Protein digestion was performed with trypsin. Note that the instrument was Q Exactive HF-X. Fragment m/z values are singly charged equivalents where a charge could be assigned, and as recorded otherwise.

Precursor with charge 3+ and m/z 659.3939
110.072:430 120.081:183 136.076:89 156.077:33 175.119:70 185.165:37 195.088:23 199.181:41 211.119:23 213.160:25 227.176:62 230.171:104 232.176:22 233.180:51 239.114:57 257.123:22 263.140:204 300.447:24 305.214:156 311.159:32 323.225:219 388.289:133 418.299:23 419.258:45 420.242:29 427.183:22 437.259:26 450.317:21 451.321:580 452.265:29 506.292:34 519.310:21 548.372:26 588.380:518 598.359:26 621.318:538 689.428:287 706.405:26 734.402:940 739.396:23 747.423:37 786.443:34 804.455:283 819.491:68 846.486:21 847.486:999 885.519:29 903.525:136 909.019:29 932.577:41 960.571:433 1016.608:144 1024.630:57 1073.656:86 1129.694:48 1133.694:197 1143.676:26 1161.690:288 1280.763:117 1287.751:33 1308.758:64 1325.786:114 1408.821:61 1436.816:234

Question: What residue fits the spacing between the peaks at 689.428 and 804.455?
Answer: gap=115.027; residue=aspartate (D); residue mass=115.027

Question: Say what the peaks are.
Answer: 451.32 y1 +K(tmtpro) | 588.38 y2 +H | 689.43 y3 +T | 804.46 y4 +D | 903.53 y5 +V | 452.27 y5²⁺ | 1016.61 y6 +L | 1129.69 y7 +L | 419.26 b1 +(tmtpro)-N | 506.29 b2 +S | 621.32 b3 +D | 734.40 b4 +L | 847.49 b5 +L | 960.57 b6 +L | 1073.66 b7 +L | 1287.75 b9 +VD | 786.44 y4-H2O | 885.52 y5-H2O | 706.41 a4 | 819.49 a5 | 932.58 a6 | 185.17 internal-LV-CO | 199.18 internal-LL-CO | 211.12 internal-TH-CO | 213.16 internal-LV | 227.18 internal-LL | 239.11 internal-TH | 110.07 immonium H | 305.21 tag ion

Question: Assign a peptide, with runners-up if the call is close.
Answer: {"(tmtpro)-NSDLLLLVDTHK(tmtpro)": "99%"}

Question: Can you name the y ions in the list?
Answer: y1, y2, y3, y4, y5, y6 and y7.

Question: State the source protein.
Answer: Protein GOLM2 (GOLM2, Q6P4E1), residues 67 to 78.

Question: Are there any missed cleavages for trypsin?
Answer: No, none.